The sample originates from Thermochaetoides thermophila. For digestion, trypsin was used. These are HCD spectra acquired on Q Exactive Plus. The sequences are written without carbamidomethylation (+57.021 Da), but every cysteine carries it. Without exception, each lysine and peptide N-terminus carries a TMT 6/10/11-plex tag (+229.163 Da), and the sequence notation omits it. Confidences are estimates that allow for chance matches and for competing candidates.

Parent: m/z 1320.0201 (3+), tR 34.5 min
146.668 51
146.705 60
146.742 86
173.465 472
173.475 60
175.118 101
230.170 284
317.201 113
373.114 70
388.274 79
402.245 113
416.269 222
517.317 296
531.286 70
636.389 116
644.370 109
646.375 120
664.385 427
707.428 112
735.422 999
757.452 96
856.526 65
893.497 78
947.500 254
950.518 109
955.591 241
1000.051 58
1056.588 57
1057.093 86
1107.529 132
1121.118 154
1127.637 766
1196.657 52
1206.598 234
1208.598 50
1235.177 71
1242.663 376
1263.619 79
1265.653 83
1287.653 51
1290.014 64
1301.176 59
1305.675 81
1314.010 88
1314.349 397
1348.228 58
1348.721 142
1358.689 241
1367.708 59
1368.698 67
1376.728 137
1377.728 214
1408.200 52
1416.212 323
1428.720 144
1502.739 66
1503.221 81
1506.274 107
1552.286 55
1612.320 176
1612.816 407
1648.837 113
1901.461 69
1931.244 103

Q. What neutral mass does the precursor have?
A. 3957.038 Da. Working: subtract the proton mass 1.00728 from the m/z, then multiply by 3.

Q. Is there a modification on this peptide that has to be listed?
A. Yes, list deamidation on N22.

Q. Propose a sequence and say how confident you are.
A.
1. SVTFAPDCVGPEVEEIVNKADN(+0.98)GDVVLLENLR | 0.99

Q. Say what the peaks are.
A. y1 at 175.118; intact tag at 230.170; b1 at 317.201; int. PDC at 373.114; a2 at 388.274; y3 at 402.245; b2 at 416.269; b3 at 517.317; y4 at 531.286; a4 at 636.389; y5 at 644.370; b4-H2O at 646.375; b4 at 664.385; a5 at 707.428; b5 at 735.422; y6 at 757.452; y7 at 856.526; y14++ at 893.497; b7 at 947.500; y15++ at 950.518; y8 at 955.591; y16++ at 1000.051; y17++ at 1056.588; y17++ M+1 at 1057.093; b8 at 1107.529; y18++ at 1121.118; y10 at 1127.637; b9 at 1206.598; y20++ at 1235.177; y11 at 1242.663; b10 at 1263.619; b19++ at 1265.653; b20++ at 1301.176; parent-H2O+++ at 1314.010; parent-NH3+++ at 1314.349; y22++ at 1348.228; y22++ M+1 at 1348.721; b21++ at 1358.689; y23++ at 1376.728; b22++ at 1416.212; y13 at 1428.720; y25++ at 1506.274; y27++ at 1612.320; y27++ M+1 at 1612.816; b27-H2O++ at 1648.837

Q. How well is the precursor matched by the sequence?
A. Referenced to the computed m/z of 1320.0222, the error is -1.6 ppm.